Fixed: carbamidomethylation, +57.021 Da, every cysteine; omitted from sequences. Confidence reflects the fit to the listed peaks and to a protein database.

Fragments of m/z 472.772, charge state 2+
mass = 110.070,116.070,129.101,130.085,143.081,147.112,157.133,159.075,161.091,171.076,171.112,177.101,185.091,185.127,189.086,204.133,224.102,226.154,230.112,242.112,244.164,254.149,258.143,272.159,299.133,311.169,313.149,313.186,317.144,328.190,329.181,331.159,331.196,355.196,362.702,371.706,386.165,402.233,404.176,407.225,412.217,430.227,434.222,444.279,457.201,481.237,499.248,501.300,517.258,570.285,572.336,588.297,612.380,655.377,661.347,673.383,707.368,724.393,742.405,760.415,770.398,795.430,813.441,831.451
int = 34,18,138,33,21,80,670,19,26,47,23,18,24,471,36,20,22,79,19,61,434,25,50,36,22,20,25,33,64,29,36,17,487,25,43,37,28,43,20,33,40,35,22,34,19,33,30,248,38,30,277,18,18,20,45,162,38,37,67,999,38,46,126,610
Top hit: IASTAGISPK
Probability correct: 99%
Elemental formula: C41H73N11O14 | Calculated mass: 943.5338 Da | Bond coverage: 9 of 9 | Order taken from the database: none
Peak labels: {"y1-H2O": 129.101, "y1-NH3": 130.085, "y1": 147.112, "a2": 157.133, "int(AS)": 159.075, "int(ST-CO)": 161.091, "int(ST-H2O)": 171.076, "int(GI)": 171.112, "int(SP)": 185.091, "b2": 185.127, "int(ST)": 189.086, "y2-H2O": 226.154, "int(TAG)": 230.112, "y2": 244.164, "b3-H2O": 254.149, "int(GIS)": 258.143, "b3": 272.159, "y3-H2O": 313.186, "int(STAG)": 317.144, "y7-H2O++": 328.190, "int(AGIS)": 329.181, "int(ASTA)": 331.159, "y3": 331.196, "b4-H2O": 355.196, "y8-H2O++": 371.706, "y9-H2O++": 407.225, "y4": 444.279, "y5": 501.300, "y6": 572.336, "y7-H2O": 655.377, "y7": 673.383, "y8-H2O": 742.405, "y8": 760.415, "y9-H2O": 813.441, "y9": 831.451}

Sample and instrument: Biological source: Flavobacterium johnsoniae UW101. The sample: strain: UW101; material: soluble fraction; extract: SDS-PAGE gel bands, trypsin digest. The protein sample was treated with trypsin for digestion. Instrument = Orbitrap Fusion Lumos.